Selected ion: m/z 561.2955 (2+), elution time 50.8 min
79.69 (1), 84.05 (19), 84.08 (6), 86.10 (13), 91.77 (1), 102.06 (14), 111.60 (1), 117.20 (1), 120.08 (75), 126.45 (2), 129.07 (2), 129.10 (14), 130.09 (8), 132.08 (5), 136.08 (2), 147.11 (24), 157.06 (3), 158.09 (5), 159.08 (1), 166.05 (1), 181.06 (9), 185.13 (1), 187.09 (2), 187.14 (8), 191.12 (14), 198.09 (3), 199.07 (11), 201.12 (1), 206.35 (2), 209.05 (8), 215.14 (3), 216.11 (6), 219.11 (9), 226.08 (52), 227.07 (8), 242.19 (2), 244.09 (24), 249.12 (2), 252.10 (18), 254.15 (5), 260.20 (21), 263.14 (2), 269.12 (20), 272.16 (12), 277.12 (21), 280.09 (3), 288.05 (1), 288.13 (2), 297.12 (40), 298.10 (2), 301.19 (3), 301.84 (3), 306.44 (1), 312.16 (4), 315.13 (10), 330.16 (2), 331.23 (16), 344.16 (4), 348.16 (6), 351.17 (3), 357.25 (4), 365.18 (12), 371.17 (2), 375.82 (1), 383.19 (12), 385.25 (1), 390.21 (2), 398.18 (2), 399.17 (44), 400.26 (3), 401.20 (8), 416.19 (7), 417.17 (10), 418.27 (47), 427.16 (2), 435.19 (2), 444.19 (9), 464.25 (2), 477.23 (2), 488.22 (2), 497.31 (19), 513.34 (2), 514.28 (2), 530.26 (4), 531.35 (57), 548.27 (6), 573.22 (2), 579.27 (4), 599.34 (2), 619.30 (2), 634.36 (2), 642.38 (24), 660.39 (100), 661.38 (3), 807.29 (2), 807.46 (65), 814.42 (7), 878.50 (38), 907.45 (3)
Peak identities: 147.11: y1; 260.20: y2; 331.23: y3; 418.27: y4; 531.35: y5; 660.39: y6; 807.46: y7; 878.50: y8; 244.09: b2; 315.13: b3; 129.10: y1-H2O; 130.09: y1-NH3; 242.19: y2-H2O; 513.34: y5-H2O; 642.38: y6-H2O; 226.08: b2-H2O; 227.07: b2-NH3; 297.12: b3-H2O; 298.10: b3-NH3; 444.19: b4-H2O; 102.06: a1; 159.08: internal-SA; 185.13: internal-AL; 191.12: internal-AF-CO; 201.12: internal-LS; 219.11: internal-AF; 249.12: internal-FE-CO; 254.15: internal-LSA-H2O; 272.16: internal-LSA; 277.12: internal-FE; 312.16: internal-ELS-H2O; 330.16: internal-ELS; 348.16: internal-AFE; 385.25: internal-LSAL; 401.20: internal-ELSA; 84.05: imm. E-H2O; 84.08: imm. K-NH3; 86.10: imm. L/I; 120.08: imm. F
Leading candidate: ENAFELSALK (0.99)
Elemental formula: C50H80N12O17 | Calculated monoisotopic mass: 1120.5764 Da | Mass error: +0.0 ppm | Explained intensity: 72% | Protein's organism: Sordaria macrospora | Observed mass: 1120.576 Da | Stretches of unproven order: E1-N2

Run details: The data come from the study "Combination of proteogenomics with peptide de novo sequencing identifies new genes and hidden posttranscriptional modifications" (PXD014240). The sample material stems from Sordaria macrospora. Experimental condition: strain: R19027 (wild type); genotype: wild type; genome: PRJNA391581; material: mycelium; time: 7 days; medium: BMM liquid medium; method: trypsin digestion, pH 8. Protease used: trypsin.